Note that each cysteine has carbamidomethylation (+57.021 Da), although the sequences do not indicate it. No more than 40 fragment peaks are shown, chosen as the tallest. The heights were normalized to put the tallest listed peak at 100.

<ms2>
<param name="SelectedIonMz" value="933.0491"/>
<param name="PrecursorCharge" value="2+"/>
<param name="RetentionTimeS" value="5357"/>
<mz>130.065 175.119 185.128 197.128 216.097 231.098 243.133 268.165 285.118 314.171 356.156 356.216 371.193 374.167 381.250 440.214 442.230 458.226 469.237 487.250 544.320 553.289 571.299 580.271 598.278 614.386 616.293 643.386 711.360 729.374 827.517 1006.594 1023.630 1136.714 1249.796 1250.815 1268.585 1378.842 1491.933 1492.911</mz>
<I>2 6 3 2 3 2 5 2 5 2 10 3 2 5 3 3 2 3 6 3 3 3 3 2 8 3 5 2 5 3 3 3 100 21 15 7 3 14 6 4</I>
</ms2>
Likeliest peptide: SASGALELIPVALVANLAR
Estimated confidence: 98%
Mods: none
Elemental formula: C83H145N23O25
Share of listed intensity explained: 86%
Bonds covered: 9 of 18
Neutral mass: 1864.084 Da
Assigned peaks:
mz,ion
175.119,y1
185.128,internal AL
197.128,internal PV
216.097,internal ASG
243.133,internal LE
268.165,internal PVA
285.118,b4-18
314.171,internal ALE
356.156,b5-18
356.216,internal LEL
371.193,internal GALE
374.167,b5
381.250,internal IPVA
469.237,b6-18
487.250,b6
544.320,y5
598.278,b7-18
616.293,b7
643.386,y6
711.360,b8-18
729.374,b8
827.517,y8
1023.630,y10
1136.714,y11
1249.796,y12
1378.842,y13
1491.933,y14

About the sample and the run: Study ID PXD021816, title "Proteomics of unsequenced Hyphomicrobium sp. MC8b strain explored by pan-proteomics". Species of origin: Hyphomicrobium sp. MC8b. Conditions of this sample: strain: MC8b; material: cells; medium: mineral minimal medium; time: exponential phase; genome: PRJEB40967. The protein sample was treated with trypsin for digestion. The peptides were measured on Q Exactive HF.